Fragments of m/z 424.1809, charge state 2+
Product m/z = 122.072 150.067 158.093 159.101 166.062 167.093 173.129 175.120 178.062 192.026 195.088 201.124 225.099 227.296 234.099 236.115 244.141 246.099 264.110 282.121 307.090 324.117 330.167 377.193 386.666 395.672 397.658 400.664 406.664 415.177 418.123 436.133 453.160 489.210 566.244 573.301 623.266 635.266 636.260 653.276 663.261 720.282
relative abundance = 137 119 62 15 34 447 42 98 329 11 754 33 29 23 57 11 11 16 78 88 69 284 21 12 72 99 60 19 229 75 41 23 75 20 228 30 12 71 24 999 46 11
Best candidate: GHSIEC[+45.9877]R
Probability correct: 99%
Mods: methylthio (MMTS) blocking on C6 | Molecular formula: C32H54N12O11S2 | Theoretical neutral mass: 846.3476 Da | Precursor mass error: -0.5 ppm | Explained intensity: 74% | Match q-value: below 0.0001 | Residues the ladder does not order: none
Fragment annotation: y(1) = 175.12, y(2) = 324.12, y(3) = 453.16, y(4) = 566.24, y(5) = 653.28, y(6)++ = 395.67, b(2) = 195.09, b(3) = 282.12, y(1)-NH3 = 158.09, y(2)-NH3 = 307.09, y(3)-NH3 = 436.13, y(5)-H2O = 635.27, y(6)-H2O++ = 386.67, b(3)-H2O = 264.11, b(4)-H2O = 377.19, a(2) = 167.09, p-H2O++ = 415.18, int SI-CO = 173.13, int SI = 201.12, int HS = 225.10, int SIE = 330.17

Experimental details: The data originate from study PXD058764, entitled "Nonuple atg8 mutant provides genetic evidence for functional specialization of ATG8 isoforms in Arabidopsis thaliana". Organism(s): Arabidopsis thaliana. Experimental condition: strain: Col-0; material: seedlings, 7-day-old; extract: streptavidin pull-down of biotinylated proteins, on-bead trypsin digest. Digestion was done with trypsin. Peptides were fragmented with HCD and the spectra were recorded on Orbitrap Exploris 480.